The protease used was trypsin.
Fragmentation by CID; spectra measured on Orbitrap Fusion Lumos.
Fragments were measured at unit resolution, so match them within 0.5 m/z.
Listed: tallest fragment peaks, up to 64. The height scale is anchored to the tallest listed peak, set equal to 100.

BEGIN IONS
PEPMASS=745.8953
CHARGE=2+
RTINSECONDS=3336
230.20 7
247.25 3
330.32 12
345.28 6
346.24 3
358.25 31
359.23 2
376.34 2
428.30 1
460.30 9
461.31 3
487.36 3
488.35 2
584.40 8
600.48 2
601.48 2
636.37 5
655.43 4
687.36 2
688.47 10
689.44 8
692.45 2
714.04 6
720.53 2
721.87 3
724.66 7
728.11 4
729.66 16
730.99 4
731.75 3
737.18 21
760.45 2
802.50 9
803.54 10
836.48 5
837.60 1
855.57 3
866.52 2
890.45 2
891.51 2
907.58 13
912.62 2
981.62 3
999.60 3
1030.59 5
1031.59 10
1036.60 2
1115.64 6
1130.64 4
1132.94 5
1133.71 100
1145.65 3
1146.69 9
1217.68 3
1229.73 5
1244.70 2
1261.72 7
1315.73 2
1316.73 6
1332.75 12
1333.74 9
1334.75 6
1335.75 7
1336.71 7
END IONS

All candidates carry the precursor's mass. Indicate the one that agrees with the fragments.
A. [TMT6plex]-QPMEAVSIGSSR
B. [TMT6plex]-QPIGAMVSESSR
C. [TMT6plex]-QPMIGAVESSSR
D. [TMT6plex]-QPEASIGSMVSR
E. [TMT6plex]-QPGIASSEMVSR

Answer: D

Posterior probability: 99%
Assignments: 1133.71 = y11; 358.25 = b1; 737.18 = precursor-H2O^2; 907.58 = y9; 330.32 = a1; 584.40 = b3; 1316.73 = b11; 1115.64 = y11-H2O; 1229.73 = b10; 636.37 = y6; 836.48 = y8; 655.43 = b4; 1130.64 = b9; 855.57 = b6; 999.60 = b8; 981.62 = b8-H2O; 1036.60 = y10; 359.23 = b1 isotope; 912.62 = b7